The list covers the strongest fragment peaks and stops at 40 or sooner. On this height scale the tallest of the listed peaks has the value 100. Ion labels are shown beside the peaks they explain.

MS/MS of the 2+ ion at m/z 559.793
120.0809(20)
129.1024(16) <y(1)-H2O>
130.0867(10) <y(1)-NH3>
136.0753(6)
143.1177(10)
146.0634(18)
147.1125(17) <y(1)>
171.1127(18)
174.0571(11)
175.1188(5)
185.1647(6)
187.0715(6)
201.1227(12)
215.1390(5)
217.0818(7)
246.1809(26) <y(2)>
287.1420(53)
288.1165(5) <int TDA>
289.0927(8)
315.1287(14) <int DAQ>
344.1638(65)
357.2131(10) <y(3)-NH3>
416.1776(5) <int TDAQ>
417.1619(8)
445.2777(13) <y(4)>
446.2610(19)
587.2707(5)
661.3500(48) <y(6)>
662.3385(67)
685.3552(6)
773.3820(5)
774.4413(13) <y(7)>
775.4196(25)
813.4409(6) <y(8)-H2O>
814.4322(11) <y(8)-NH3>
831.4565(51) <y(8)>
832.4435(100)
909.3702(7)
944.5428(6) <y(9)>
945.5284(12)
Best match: (+43.01)-MLGLTDAQVK
How sure: 90%
Molecular formula: C47H83N13O16S
Monoisotopic mass: 1117.5801 Da
Protein match: H2.0-like homeobox protein (HLX, Q14774)
Precursor neutral mass: 1117.571 Da

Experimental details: Origin (species): Homo sapiens. The fragmentation method was HCD.